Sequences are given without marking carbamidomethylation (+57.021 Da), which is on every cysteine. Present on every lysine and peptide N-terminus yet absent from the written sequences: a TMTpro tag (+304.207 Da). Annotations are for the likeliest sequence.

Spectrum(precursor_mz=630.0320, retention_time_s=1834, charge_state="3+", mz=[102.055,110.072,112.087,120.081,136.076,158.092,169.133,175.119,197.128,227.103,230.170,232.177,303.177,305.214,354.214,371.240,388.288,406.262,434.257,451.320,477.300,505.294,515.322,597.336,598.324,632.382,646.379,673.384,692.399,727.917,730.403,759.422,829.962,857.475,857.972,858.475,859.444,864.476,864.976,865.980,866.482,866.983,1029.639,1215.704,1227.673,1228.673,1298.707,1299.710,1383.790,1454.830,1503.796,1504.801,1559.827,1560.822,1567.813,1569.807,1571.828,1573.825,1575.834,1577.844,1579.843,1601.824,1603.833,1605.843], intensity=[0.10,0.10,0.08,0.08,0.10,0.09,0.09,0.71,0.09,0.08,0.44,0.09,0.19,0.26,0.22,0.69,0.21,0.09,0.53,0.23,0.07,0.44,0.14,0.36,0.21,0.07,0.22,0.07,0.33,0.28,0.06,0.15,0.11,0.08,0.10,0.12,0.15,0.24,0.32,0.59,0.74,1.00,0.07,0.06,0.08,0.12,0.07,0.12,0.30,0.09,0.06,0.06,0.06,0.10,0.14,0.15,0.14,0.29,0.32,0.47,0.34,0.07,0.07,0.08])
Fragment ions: 175.119 y_1 | 371.240 y_3 | 597.336 y_5 | 1029.639 y_6 | 515.322 y_6++ | 1215.704 y_8 | 1383.790 y_10 | 692.399 y_10++ | 1454.830 y_11 | 727.917 y_11++ | 434.257 b_1 | 505.294 b_2 | 673.384 b_4 | 730.403 b_5 | 859.444 b_6 | 646.379 b_7++ | 759.422 b_9++ | 158.092 y_1-NH3 | 354.214 y_3-NH3 | 406.262 a_1 | 477.300 a_2 | 102.055 imm E | 112.087 imm R-NH3 | 305.214 tag ion
Best hit: EAPAGEKPEPVR (99%)
Mods: only the fixed ones; Intensity explained: 41%; Observed mass: 1887.074 Da; Stretches of unproven order: P3-A4, P8-E9, P10-V11

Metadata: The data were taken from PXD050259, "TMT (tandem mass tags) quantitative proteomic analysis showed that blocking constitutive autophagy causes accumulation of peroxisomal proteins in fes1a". Sample source (organism): Arabidopsis thaliana. Recorded for this sample: material: seedlings; medium: MS solid medium. The digesting enzyme was trypsin. Fragmentation was carried out by HCD, with Q Exactive HF as the instrument.